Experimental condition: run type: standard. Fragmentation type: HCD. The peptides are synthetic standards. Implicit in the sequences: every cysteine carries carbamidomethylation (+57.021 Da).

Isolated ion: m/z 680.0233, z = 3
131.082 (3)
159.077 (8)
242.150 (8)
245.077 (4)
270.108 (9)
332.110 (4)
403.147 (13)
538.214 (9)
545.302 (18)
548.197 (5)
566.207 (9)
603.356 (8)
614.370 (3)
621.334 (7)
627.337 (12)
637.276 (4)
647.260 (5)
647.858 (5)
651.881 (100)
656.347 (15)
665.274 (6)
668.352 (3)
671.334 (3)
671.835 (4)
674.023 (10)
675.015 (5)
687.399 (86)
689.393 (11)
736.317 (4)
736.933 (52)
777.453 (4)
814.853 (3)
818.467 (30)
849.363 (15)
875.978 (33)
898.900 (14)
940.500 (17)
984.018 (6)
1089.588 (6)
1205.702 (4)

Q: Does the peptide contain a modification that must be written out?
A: No reportable modification.

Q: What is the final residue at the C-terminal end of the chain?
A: R, arginine.

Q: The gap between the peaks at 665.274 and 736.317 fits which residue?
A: The interval measures 71.043 and matches alanine (A), residue mass 71.037.

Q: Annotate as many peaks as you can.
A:
mz,ion
689.393,y6+
1205.702,y10+
603.356,y10++
651.881,y11++ +P
687.399,y12++ +A
736.933,y13++ +V
818.467,y14++ +Y
875.978,y15++ +D
940.500,y16++ +E
627.337,y16+++
984.018,y17++ +S
656.347,y17+++
159.077,b2+ +AS
403.147,b4+ +ED
566.207,b5+ +Y
665.274,b6+ +V
736.317,b7+ +A
270.108,b3-H2O+
548.197,b5-H2O+
131.082,a2+
538.214,a5+
674.023,p-H2O+++
245.077,ED internal
332.110,SED internal
614.370,PPKYK internal

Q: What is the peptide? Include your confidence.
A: ASEDYVAPPKYKSSLLNR
How sure: 99%